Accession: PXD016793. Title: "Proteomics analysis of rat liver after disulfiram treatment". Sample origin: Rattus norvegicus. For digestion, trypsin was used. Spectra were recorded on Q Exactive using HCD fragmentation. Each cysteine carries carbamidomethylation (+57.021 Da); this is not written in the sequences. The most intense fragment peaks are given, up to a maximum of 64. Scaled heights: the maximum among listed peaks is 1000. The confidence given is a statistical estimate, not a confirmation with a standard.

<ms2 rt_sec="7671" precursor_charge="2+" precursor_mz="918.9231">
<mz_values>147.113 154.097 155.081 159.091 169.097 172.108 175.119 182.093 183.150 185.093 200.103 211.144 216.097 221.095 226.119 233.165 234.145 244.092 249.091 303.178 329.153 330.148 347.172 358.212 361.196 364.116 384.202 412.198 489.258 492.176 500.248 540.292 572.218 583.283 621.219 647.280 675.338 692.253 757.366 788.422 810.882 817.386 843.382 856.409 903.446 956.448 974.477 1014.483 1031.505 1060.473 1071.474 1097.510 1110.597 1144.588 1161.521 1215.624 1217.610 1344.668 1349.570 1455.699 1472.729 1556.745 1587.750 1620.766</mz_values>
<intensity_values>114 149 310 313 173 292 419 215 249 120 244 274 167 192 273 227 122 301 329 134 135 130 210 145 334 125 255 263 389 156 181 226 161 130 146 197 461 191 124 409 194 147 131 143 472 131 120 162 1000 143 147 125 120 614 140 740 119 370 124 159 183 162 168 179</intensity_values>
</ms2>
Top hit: M(+15.99)TDQEAIQDLWQWR via the M+1 peak 90%
Mods: oxidation on M1
Intensity explained: 55%
Neutral mass: 1835.832 Da (M+1 peak)
Residues the ladder does not order: M1-T2
What each peak is:
m/z 159.091: imm W
m/z 175.119: y1
m/z 185.093: b2-CH4SO
m/z 216.097: int DQ-CO
m/z 221.095: a2
m/z 244.092: int DQ
m/z 249.091: b2
m/z 361.196: y2
m/z 364.116: b3
m/z 489.258: y3
m/z 492.176: b4
m/z 621.219: b5
m/z 675.338: y4
m/z 692.253: b6
m/z 788.422: y5
m/z 903.446: y6
m/z 1014.483: y7-NH3
m/z 1031.505: y7
m/z 1097.510: b10-CH4SO
m/z 1144.588: y8
m/z 1161.521: b10
m/z 1215.624: y9
m/z 1344.668: y10
m/z 1455.699: y11-NH3
m/z 1472.729: y11
m/z 1587.750: y12